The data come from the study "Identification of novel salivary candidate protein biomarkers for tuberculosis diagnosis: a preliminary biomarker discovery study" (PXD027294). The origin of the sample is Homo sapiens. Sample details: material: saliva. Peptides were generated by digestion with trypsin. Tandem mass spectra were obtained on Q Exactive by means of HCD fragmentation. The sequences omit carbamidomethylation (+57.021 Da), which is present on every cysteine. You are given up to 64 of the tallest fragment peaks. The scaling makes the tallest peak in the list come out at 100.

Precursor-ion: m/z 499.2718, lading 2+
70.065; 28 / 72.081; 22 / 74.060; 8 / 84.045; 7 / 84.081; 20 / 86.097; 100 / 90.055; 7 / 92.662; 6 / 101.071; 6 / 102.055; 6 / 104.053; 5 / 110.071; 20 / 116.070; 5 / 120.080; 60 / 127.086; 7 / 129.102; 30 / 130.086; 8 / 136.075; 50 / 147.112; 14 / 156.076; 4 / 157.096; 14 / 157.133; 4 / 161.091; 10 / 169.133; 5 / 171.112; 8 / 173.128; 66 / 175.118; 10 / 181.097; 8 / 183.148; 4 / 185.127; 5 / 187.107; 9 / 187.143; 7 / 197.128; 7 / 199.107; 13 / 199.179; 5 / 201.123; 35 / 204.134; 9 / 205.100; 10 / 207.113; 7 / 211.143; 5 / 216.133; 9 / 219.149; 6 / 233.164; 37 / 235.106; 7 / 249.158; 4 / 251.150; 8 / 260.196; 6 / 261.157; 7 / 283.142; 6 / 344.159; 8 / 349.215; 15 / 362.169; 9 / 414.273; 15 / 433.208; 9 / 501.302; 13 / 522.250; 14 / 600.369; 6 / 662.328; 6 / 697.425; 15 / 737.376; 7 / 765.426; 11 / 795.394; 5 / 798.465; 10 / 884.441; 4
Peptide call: LFSKPTYAA
Confidence in the match: about even, 55%
Ions assigned:
mz,ion
86.10,imm L/I
120.08,imm F
136.08,imm Y
233.16,a2
70.07,imm P
84.08,imm K-17
522.25,y5
161.09,y2
362.17,int PTY
344.16,int PTY-18
74.06,imm T
261.16,b2
90.06,y1
737.38,y7
884.44,y8